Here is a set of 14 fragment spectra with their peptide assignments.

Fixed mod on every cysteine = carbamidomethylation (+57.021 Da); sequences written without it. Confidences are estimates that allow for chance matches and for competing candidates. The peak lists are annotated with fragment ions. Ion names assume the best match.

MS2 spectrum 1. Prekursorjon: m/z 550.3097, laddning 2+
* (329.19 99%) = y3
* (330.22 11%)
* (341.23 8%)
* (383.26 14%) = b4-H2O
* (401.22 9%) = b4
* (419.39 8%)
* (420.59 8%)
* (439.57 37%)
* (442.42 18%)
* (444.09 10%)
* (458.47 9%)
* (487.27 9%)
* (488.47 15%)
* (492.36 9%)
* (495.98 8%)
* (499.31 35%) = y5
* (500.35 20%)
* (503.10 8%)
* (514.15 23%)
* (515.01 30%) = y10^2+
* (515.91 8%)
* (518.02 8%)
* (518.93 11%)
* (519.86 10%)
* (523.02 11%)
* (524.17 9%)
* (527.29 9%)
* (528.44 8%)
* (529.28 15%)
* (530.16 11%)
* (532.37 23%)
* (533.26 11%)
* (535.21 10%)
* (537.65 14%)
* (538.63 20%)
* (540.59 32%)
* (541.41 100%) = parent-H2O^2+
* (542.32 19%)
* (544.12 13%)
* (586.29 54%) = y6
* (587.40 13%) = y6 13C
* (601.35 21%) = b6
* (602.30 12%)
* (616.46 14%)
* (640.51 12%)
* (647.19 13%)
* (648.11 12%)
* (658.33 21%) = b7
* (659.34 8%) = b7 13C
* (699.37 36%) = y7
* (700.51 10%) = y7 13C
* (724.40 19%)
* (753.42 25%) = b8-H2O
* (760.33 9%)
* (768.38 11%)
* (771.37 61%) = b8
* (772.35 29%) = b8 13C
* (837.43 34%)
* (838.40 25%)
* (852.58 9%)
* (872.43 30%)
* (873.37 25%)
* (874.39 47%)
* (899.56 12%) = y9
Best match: AESIISGIPGR - 0.99

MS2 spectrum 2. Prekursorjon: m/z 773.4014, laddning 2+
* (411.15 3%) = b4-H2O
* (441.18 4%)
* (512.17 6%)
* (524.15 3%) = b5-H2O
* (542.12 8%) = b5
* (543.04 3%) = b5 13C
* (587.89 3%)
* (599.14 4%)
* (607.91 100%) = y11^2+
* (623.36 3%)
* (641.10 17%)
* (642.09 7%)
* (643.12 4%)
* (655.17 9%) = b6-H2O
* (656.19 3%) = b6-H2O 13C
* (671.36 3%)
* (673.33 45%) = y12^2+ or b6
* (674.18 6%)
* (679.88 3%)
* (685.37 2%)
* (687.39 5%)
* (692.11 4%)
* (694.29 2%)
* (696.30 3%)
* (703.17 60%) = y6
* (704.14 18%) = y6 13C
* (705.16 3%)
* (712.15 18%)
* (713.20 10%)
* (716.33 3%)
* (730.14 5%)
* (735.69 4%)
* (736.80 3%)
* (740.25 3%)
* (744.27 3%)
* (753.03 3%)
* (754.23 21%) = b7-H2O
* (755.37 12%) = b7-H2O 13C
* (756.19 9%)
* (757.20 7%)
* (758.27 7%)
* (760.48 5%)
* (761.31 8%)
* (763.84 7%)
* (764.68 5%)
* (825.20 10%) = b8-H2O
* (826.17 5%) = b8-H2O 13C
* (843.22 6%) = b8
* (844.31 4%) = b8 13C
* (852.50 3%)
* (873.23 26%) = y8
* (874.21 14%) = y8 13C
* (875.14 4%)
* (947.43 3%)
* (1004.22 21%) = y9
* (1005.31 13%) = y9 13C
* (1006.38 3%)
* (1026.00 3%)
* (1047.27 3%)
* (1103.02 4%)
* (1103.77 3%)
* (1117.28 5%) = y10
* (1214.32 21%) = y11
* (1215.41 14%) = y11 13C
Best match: ISMPIMVAPTAMQR - 0.90

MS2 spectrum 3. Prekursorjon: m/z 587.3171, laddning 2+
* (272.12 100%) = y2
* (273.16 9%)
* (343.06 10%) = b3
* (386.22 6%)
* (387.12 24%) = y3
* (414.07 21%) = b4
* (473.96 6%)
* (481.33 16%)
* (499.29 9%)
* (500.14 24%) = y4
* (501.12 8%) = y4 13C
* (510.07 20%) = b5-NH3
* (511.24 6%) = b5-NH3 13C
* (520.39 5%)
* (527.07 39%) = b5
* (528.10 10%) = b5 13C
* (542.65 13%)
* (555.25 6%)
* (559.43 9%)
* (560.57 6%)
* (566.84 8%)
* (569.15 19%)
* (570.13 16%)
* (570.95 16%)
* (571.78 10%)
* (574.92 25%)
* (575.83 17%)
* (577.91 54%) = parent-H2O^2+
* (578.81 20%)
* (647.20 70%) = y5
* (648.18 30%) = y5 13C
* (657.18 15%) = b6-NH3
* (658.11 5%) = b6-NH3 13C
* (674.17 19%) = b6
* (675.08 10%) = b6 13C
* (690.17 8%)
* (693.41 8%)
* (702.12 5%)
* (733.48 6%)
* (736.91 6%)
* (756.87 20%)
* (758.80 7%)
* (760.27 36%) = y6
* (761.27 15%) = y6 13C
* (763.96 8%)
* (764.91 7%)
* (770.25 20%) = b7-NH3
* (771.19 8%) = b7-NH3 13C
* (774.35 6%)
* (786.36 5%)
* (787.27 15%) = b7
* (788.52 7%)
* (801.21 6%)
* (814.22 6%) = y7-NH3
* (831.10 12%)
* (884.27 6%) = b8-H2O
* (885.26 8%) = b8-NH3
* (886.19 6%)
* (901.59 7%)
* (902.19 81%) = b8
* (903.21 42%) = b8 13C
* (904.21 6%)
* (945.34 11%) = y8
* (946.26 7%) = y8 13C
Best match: LDNALFLDPR - 0.99

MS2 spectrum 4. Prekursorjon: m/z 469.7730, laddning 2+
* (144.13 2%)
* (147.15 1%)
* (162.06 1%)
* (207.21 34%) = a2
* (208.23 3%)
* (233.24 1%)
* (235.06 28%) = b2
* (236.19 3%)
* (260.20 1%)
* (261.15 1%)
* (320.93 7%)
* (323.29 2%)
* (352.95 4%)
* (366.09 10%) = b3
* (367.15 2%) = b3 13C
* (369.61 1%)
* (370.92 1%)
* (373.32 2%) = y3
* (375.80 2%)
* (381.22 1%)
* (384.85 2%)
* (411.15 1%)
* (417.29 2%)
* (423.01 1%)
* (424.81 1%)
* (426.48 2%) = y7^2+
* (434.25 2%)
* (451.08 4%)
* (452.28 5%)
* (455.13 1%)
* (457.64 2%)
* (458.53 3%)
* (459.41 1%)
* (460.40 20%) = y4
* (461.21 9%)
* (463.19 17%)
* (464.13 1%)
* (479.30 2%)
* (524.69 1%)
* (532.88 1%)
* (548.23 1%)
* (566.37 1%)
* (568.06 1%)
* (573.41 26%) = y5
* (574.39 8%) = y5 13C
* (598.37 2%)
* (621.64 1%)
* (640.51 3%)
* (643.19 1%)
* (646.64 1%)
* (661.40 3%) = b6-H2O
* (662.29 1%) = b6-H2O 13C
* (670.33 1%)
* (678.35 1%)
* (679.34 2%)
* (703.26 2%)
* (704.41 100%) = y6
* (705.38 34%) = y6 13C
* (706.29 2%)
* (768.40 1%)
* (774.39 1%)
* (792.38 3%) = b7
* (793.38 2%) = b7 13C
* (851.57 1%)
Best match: SFMLSLLK - 0.99

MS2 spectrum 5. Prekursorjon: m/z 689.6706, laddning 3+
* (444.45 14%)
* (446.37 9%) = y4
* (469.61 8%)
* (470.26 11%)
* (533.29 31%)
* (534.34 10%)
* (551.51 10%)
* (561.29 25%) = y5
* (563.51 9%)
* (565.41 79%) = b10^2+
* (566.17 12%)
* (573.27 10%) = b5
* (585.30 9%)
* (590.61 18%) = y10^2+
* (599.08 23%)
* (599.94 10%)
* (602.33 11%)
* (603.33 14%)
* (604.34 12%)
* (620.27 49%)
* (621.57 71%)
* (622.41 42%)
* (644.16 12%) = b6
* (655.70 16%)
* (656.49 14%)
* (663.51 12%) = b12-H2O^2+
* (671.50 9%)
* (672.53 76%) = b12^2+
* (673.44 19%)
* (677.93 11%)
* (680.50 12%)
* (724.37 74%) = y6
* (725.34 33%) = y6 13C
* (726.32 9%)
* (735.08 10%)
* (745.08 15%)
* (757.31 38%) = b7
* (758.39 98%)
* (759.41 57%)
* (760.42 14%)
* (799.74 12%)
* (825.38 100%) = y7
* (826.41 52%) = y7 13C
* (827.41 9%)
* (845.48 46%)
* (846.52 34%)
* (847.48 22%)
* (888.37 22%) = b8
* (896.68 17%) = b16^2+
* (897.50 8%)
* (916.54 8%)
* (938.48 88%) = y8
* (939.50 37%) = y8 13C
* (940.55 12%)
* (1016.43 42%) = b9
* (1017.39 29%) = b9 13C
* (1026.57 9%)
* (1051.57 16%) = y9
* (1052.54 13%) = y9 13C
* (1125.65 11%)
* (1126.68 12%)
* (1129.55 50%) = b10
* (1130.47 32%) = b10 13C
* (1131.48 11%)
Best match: AQDEEALMQIITYDAVEK - 0.99

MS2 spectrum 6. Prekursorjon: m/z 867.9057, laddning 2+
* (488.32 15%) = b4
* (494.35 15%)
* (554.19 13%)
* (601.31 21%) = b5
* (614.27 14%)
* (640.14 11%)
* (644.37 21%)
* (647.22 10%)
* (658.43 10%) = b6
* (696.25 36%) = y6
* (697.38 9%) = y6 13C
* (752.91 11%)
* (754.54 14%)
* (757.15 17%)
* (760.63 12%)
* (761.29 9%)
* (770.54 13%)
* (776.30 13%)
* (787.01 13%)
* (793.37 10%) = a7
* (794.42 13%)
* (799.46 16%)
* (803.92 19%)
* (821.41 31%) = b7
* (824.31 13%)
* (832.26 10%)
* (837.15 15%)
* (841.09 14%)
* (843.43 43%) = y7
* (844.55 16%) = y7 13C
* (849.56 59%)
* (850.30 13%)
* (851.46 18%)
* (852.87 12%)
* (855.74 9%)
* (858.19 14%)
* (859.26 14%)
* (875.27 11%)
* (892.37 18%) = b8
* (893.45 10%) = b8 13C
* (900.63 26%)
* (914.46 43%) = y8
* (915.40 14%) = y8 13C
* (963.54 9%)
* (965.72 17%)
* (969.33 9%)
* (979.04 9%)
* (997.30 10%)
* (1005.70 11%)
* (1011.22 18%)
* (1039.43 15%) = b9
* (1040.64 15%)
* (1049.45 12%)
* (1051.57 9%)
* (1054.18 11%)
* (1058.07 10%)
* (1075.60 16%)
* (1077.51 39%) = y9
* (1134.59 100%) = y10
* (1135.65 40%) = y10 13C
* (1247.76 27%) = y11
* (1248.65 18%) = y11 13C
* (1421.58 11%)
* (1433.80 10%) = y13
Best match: DWDALGYAFSFDTVK - 0.99

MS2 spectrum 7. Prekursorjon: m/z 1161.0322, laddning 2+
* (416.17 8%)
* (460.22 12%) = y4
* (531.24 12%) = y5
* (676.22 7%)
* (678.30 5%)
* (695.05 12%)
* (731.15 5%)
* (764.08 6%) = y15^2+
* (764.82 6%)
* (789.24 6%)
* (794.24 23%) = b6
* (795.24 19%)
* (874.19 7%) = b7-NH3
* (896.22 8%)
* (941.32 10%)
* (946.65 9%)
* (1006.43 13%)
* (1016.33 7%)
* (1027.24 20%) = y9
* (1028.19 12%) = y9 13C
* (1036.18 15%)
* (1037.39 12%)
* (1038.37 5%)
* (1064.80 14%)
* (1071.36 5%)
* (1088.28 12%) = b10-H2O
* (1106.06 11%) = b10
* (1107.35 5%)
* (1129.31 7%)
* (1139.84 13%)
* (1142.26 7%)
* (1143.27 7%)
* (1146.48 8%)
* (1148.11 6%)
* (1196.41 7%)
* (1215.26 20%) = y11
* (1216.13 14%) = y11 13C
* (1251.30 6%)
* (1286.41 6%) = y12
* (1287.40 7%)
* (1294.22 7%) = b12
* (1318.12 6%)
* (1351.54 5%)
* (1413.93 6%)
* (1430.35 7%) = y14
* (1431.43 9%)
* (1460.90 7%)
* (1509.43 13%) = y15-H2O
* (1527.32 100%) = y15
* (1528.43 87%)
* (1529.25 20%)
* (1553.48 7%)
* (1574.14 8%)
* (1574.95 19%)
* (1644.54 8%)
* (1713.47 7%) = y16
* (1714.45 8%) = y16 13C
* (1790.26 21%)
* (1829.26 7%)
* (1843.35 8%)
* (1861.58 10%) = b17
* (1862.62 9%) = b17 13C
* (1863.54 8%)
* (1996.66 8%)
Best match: VM[Oxidation]VFDWPGSASTSFDFAPTSR - 0.99

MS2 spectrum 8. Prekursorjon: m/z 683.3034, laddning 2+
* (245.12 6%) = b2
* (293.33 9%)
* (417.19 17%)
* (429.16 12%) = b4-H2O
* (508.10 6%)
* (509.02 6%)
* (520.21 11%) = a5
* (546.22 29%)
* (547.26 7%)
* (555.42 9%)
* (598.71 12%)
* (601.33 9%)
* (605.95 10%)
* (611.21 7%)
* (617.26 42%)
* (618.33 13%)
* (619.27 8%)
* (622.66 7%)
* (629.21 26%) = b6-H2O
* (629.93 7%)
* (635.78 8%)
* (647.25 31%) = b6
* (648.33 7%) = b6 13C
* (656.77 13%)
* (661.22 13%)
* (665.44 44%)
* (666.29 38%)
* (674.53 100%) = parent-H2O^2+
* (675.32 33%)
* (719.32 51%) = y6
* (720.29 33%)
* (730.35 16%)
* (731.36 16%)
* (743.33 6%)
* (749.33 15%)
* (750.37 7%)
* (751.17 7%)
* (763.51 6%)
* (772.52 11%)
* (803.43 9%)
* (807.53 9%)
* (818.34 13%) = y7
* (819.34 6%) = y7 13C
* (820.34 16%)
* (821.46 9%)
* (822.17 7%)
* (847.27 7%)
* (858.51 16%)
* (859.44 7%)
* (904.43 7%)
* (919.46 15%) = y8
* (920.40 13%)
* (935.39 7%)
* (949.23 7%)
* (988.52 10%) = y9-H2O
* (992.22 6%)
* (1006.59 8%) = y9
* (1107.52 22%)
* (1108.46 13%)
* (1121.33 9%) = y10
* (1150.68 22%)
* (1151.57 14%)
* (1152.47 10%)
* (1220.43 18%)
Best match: DEDSTVSEQDLK - 0.90

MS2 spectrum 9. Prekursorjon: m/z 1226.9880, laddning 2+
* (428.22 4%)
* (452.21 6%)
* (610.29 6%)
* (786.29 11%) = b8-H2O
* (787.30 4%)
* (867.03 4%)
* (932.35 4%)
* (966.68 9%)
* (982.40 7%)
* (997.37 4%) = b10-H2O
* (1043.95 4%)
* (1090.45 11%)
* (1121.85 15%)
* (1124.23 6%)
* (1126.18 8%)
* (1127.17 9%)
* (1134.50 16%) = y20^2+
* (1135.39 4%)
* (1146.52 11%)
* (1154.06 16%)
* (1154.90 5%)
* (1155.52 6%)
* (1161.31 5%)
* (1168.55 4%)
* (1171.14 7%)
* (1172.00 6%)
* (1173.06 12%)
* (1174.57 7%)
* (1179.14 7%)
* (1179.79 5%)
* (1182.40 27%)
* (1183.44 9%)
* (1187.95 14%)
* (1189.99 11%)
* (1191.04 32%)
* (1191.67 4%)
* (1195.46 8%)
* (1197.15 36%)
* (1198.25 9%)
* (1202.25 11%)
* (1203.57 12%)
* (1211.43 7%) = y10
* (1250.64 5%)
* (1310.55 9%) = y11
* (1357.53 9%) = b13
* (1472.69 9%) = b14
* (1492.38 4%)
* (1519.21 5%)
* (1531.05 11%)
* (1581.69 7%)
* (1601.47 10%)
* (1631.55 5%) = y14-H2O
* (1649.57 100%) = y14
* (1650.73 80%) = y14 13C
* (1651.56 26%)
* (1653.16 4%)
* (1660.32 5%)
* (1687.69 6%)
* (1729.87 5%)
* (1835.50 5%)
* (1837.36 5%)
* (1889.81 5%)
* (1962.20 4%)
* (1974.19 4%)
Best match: GQDSDDSVPNQVDDDDGNEEFR - 0.90

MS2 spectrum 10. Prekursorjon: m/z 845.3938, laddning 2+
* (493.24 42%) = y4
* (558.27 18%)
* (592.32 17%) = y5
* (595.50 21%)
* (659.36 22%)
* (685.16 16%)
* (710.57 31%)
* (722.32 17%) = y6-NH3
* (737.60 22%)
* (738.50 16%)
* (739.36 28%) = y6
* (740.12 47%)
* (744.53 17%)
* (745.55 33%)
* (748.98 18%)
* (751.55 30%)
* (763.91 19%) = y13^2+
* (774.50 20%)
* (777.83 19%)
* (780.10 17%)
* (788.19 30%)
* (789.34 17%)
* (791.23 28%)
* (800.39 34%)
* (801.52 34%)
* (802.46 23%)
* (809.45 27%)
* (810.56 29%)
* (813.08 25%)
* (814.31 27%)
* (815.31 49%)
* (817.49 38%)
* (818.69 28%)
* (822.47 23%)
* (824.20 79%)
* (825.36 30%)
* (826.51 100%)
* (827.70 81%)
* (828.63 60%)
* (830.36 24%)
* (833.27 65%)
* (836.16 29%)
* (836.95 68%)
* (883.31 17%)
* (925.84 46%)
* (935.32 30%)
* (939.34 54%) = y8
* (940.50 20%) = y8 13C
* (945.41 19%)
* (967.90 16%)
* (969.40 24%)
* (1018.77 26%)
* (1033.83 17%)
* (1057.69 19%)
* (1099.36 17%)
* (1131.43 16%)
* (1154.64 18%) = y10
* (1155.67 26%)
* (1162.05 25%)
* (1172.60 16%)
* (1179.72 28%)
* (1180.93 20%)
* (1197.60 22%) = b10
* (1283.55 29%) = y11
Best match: YNEENTVTFVTMNK - 0.99

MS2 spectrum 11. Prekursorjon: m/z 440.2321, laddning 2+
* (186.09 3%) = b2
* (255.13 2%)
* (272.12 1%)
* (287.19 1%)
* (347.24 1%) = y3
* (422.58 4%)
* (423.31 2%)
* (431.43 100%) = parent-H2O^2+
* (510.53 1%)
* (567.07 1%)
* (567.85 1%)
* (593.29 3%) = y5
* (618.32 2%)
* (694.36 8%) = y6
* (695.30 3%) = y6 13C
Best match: ANTFVAEK - 0.90

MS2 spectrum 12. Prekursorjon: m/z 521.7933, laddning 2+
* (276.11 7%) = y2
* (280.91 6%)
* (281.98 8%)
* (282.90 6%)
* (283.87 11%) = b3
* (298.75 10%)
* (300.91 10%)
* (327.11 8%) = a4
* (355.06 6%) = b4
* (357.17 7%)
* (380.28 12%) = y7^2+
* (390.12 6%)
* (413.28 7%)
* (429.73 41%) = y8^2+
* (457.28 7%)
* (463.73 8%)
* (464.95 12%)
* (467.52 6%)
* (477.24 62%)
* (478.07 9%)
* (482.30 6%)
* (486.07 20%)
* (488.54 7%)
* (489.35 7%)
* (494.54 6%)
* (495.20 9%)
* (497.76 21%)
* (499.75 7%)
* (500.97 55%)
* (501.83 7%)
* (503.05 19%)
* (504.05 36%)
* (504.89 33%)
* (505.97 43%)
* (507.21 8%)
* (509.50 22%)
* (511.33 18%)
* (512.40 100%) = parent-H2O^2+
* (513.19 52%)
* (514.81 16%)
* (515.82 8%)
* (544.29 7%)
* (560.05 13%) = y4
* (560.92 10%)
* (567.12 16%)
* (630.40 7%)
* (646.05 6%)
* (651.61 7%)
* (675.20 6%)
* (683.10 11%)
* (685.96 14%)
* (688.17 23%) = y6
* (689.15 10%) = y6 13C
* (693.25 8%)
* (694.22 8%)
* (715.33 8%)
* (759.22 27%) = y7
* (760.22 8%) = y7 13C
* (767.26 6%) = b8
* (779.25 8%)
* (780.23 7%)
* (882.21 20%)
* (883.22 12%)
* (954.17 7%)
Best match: LAVAGAFHTR - 0.99

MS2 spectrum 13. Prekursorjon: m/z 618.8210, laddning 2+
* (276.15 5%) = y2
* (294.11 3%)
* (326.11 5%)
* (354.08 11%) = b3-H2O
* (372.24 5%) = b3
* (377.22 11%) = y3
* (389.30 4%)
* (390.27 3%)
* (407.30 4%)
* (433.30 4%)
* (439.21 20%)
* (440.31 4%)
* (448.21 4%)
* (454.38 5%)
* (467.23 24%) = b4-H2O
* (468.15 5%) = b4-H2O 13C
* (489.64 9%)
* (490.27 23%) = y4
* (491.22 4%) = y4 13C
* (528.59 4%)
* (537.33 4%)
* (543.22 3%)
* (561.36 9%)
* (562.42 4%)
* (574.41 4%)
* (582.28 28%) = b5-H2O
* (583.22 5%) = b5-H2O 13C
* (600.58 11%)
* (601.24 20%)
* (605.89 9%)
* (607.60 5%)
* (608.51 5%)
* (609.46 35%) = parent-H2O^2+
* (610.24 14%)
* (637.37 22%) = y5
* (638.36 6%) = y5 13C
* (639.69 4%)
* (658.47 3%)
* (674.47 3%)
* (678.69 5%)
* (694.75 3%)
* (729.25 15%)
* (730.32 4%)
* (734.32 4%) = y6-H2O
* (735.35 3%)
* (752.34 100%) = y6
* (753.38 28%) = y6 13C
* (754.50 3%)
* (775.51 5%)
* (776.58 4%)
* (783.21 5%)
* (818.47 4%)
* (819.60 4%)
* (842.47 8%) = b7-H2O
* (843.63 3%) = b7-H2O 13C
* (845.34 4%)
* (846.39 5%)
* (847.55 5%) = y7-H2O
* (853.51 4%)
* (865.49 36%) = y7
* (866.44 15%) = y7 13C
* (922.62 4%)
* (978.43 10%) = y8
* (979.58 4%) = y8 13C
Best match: EEIIDFLTEK - 0.99

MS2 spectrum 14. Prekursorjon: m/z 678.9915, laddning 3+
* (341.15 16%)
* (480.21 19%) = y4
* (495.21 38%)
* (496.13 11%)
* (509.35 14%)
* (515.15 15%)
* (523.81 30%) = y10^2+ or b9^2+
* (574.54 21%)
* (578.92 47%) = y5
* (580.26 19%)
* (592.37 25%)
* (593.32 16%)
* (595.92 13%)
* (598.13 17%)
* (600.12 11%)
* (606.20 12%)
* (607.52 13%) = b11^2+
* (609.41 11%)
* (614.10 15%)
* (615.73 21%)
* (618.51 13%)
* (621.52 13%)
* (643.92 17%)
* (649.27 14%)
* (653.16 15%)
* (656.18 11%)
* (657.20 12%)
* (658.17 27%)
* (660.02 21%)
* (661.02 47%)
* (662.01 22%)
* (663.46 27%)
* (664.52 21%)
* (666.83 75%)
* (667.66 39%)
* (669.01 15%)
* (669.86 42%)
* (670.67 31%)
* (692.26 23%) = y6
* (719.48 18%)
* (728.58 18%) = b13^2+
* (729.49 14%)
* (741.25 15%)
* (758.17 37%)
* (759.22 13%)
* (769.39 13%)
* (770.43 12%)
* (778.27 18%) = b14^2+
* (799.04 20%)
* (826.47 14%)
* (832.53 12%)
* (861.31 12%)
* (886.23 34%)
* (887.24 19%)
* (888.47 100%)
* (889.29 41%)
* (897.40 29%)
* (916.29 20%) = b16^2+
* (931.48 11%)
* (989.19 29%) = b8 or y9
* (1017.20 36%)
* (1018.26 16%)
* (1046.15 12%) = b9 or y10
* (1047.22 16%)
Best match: ENNHVYMTGPAELVFEGK - 0.99

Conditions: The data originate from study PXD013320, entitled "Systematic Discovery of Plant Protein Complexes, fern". The biological source of the sample is Ceratopteris richardii. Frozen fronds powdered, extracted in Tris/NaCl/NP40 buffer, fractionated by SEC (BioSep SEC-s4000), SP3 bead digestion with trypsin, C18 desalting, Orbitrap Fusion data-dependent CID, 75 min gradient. Protease for the digest: trypsin. Measurements were performed with Orbitrap Fusion as the instrument. MS2 resolution: low (0.5 m/z tolerance).